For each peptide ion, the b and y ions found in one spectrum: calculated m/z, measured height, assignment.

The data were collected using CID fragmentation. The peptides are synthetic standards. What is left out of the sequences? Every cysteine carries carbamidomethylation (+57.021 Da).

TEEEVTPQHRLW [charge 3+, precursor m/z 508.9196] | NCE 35
	(205.097, 0.004) (y1)
	(231.098, 0.114) (b2)
	(306.174, 0.003) (y4 2+)
	(318.181, 0.003) (y2)
	(360.140, 0.015) (b3)
	(370.204, 0.002) (y5 2+)
	(418.730, 0.057) (y6 2+)
	(469.254, 0.077) (y7 2+)
	(474.282, 0.011) (y3)
	(489.183, 0.018) (b4)
	(518.788, 0.034) (y8 2+)
	(526.238, 0.001) (b9 2+)
	(583.309, 0.079) (y9 2+)
	(588.251, 0.008) (b5)
	(604.289, 0.003) (b10 2+)
	(611.341, 0.013) (y4)
	(647.831, 1.000) (y10 2+)
	(660.831, 0.012) (b11 2+)
	(689.299, 0.007) (b6)
	(712.352, 0.031) (y11 2+)
	(739.400, 0.002) (y5)
	(836.453, 0.016) (y6)
	(914.410, 0.001) (b8)
	(937.500, 0.004) (y7)
	(1036.569, 0.001) (y8)

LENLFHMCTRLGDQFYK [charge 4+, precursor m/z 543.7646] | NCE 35
	(155.592, 0.001) (y2 2+)
	(229.126, 0.001) (y3 2+)
	(243.134, 0.044) (b2)
	(293.155, 0.001) (y4 2+)
	(310.176, 0.002) (y2)
	(342.850, 0.001) (y8 3+)
	(350.669, 0.001) (y5 2+)
	(357.177, 0.008) (b3)
	(376.533, 0.001) (y9 3+)
	(377.698, 0.003) (b6 2+)
	(379.179, 0.001) (y6 2+)
	(443.218, 0.002) (b7 2+)
	(457.245, 0.001) (y3)
	(470.261, 0.005) (b4)
	(472.569, 0.002) (b11 3+)
	(473.557, 0.005) (y11 3+)
	(491.576, 0.002) (b12 3+)
	(513.772, 0.002) (y8 2+)
	(523.233, 0.002) (b8 2+)
	(529.918, 0.006) (b13 3+)
	(564.296, 0.003) (y9 2+)
	(568.266, 0.041) (y13 3+)
	(572.605, 0.002) (b14 3+)
	(573.757, 0.001) (b9 2+)
	(585.303, 0.011) (y4)
	(617.329, 0.002) (b5)
	(644.311, 1.000) (y10 2+)
	(651.808, 0.001) (b10 2+)
	(675.982, 0.005) (b16 3+)
	(700.330, 0.001) (y5)
	(708.350, 0.016) (b11 2+)
	(709.831, 0.030) (y11 2+)
	(736.860, 0.001) (b12 2+)
	(754.388, 0.002) (b6)
	(757.352, 0.001) (y6)
	(778.361, 0.027) (y12 2+)
	(794.374, 0.001) (b13 2+)
	(851.895, 0.034) (y13 2+)
	(858.403, 0.009) (b14 2+)
	(870.436, 0.001) (y7)
	(885.429, 0.001) (b7)
	(908.437, 0.002) (y14 2+)
	(931.937, 0.008) (b15 2+)
	(1127.584, 0.001) (y9)
	(1287.615, 0.001) (y10)
	(1418.656, 0.001) (y11)
	(1587.741, 0.001) (b13)

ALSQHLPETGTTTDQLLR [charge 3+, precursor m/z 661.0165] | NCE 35
	(185.128, 0.002) (b2)
	(201.147, 0.007) (y3 2+)
	(265.176, 0.004) (y4 2+)
	(269.143, 0.003) (b5 2+)
	(272.160, 0.012) (b3)
	(288.203, 0.252) (y2)
	(373.214, 0.033) (y6 2+)
	(374.211, 0.035) (b7 2+)
	(400.219, 0.047) (b4)
	(401.287, 0.176) (y3)
	(423.738, 0.177) (y7 2+)
	(438.732, 0.088) (b8 2+)
	(474.261, 0.116) (y8 2+)
	(502.772, 0.111) (y9 2+)
	(517.767, 0.132) (b10 2+)
	(529.346, 0.269) (y4)
	(537.278, 0.067) (b5)
	(553.296, 0.183) (y10 2+)
	(568.291, 0.500) (b11 2+)
	(617.817, 0.046) (y11 2+)
	(618.815, 0.444) (b12 2+)
	(644.373, 0.711) (y5)
	(666.344, 0.048) (y12 2+)
	(669.338, 0.095) (b13 2+)
	(722.886, 0.029) (y13 2+)
	(726.852, 0.139) (b14 2+)
	(745.420, 1.000) (y6)
	(747.415, 0.117) (b7)
	(790.881, 0.136) (b15 2+)
	(791.415, 0.146) (y14 2+)
	(846.468, 0.551) (y7)
	(847.423, 0.871) (b16 2+)
	(855.444, 0.027) (y15 2+)
	(876.457, 0.330) (b8)
	(898.961, 0.383) (y16 2+)
	(903.965, 0.805) (b17 2+)
	(947.516, 0.168) (y8)
	(955.503, 0.004) (y17 2+)
	(977.505, 0.172) (b9)
	(1004.537, 0.114) (y9)
	(1034.526, 0.089) (b10)
	(1105.585, 0.038) (y10)
	(1135.574, 0.084) (b11)
	(1234.627, 0.007) (y11)
	(1236.622, 0.016) (b12)
	(1331.680, 0.002) (y12)
	(1337.670, 0.001) (b13)
	(1452.697, 0.002) (b14)
	(1580.755, 0.001) (b15)

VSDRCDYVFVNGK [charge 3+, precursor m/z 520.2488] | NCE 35
	(147.113, 0.003) (y1)
	(187.108, 0.023) (b2)
	(204.134, 0.007) (y2)
	(209.126, 0.002) (y4 2+)
	(282.661, 0.108) (y5 2+)
	(302.135, 0.012) (b3)
	(309.637, 0.004) (b5 2+)
	(318.177, 0.056) (y3)
	(332.195, 0.060) (y6 2+)
	(367.150, 0.062) (b6 2+)
	(413.727, 0.031) (y7 2+)
	(417.246, 0.218) (y4)
	(448.682, 0.294) (b7 2+)
	(458.236, 0.020) (b4)
	(471.240, 0.023) (y8 2+)
	(498.216, 0.445) (b8 2+)
	(551.255, 0.008) (y9 2+)
	(564.314, 1.000) (y5)
	(571.750, 0.127) (b9 2+)
	(618.266, 0.013) (b5)
	(621.285, 0.032) (b10 2+)
	(629.306, 0.031) (y10 2+)
	(663.382, 0.296) (y6)
	(686.819, 0.207) (y11 2+)
	(706.817, 0.101) (b12 2+)
	(730.335, 0.237) (y12 2+)
	(733.293, 0.061) (b6)
	(826.446, 0.046) (y7)
	(896.357, 0.262) (b7)
	(941.473, 0.009) (y8)
	(995.425, 0.074) (b8)
	(1101.503, 0.001) (y9)
	(1142.494, 0.003) (b9)

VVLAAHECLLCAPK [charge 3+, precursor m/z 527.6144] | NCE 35
	(158.105, 0.001) (y3 2+)
	(199.144, 0.579) (b2)
	(238.120, 0.003) (y4 2+)
	(244.166, 0.014) (y2)
	(294.662, 0.013) (y5 2+)
	(296.184, 0.002) (b6 2+)
	(312.228, 0.095) (b3)
	(315.203, 0.018) (y3)
	(351.204, 0.006) (y6 2+)
	(360.706, 0.002) (b7 2+)
	(383.265, 0.049) (b4)
	(431.220, 0.003) (y7 2+)
	(440.721, 0.015) (b8 2+)
	(454.302, 0.007) (b5)
	(475.233, 0.068) (y4)
	(495.741, 0.028) (y8 2+)
	(497.263, 0.036) (b9 2+)
	(553.805, 0.022) (b10 2+)
	(564.270, 0.049) (y9 2+)
	(588.317, 0.076) (y5)
	(591.361, 0.014) (b6)
	(599.789, 0.260) (y10 2+)
	(635.308, 1.000) (y11 2+)
	(669.339, 0.008) (b12 2+)
	(691.850, 0.037) (y12 2+)
	(701.401, 0.024) (y6)
	(717.865, 0.004) (b13 2+)
	(720.404, 0.001) (b7)
	(741.384, 0.576) (y13 2+)
	(861.432, 0.011) (y7)
	(880.435, 0.010) (b8)
	(990.475, 0.010) (y8)
	(993.519, 0.015) (b9)
	(1106.603, 0.001) (b10)
	(1127.534, 0.002) (y9)
	(1266.633, 0.001) (b11)

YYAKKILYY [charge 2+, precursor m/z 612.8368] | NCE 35
	(182.081, 0.036) (y1)
	(263.637, 0.001) (b4 2+)
	(327.134, 0.478) (b2)
	(345.145, 0.495) (y2)
	(350.207, 0.003) (y5 2+)
	(384.226, 0.002) (b6 2+)
	(398.171, 0.124) (b3)
	(414.255, 0.001) (y6 2+)
	(440.768, 0.060) (b7 2+)
	(449.773, 0.241) (y7 2+)
	(458.229, 0.028) (y3)
	(522.300, 0.434) (b8 2+)
	(526.266, 0.039) (b4)
	(531.305, 0.762) (y8 2+)
	(571.313, 0.015) (y4)
	(654.361, 0.085) (b5)
	(699.408, 0.258) (y5)
	(767.445, 0.249) (b6)
	(827.503, 0.276) (y6)
	(880.529, 0.960) (b7)
	(898.540, 1.000) (y7)
	(1043.592, 0.178) (b8)
	(1061.603, 0.058) (y8)

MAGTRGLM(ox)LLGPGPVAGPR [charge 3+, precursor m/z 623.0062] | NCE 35
	(175.119, 0.001) (y1)
	(203.085, 0.003) (b2)
	(250.153, 0.003) (y5 2+)
	(259.131, 0.008) (b5 2+)
	(260.106, 0.007) (b3)
	(272.172, 0.013) (y2)
	(298.679, 0.083) (y6 2+)
	(327.190, 0.010) (y7 2+)
	(329.193, 0.074) (y3)
	(344.184, 0.007) (b7 2+)
	(361.154, 0.009) (b4)
	(375.716, 0.819) (y8 2+)
	(400.230, 0.096) (y4)
	(404.227, 0.310) (y9 2+)
	(417.702, 0.033) (b8 2+)
	(460.769, 0.065) (y10 2+)
	(474.244, 0.238) (b9 2+)
	(499.299, 0.051) (y5)
	(517.255, 0.456) (b5)
	(517.311, 0.456) (y11 2+)
	(530.786, 0.794) (b10 2+)
	(559.296, 0.913) (b11 2+)
	(574.277, 0.047) (b6)
	(590.829, 0.048) (y12 2+)
	(596.352, 0.340) (y6)
	(636.334, 0.090) (b13 2+)
	(647.371, 0.029) (y13 2+)
	(653.373, 0.135) (y7)
	(675.882, 0.025) (y14 2+)
	(684.860, 0.021) (b14 2+)
	(687.361, 0.019) (b7)
	(734.394, 0.044) (b15 2+)
	(750.426, 0.927) (y8)
	(753.932, 0.014) (y15 2+)
	(769.913, 0.080) (b16 2+)
	(798.423, 0.042) (b17 2+)
	(804.456, 0.049) (y16 2+)
	(807.447, 1.000) (y9)
	(834.396, 0.069) (b8)
	(846.950, 0.042) (b18 2+)
	(868.485, 0.071) (y18 2+)
	(920.531, 0.031) (y10)
	(947.480, 0.082) (b9)
	(1033.615, 0.006) (y11)
	(1060.564, 0.185) (b10)
	(1117.586, 0.304) (b11)
	(1271.660, 0.008) (b13)
	(1368.713, 0.002) (b14)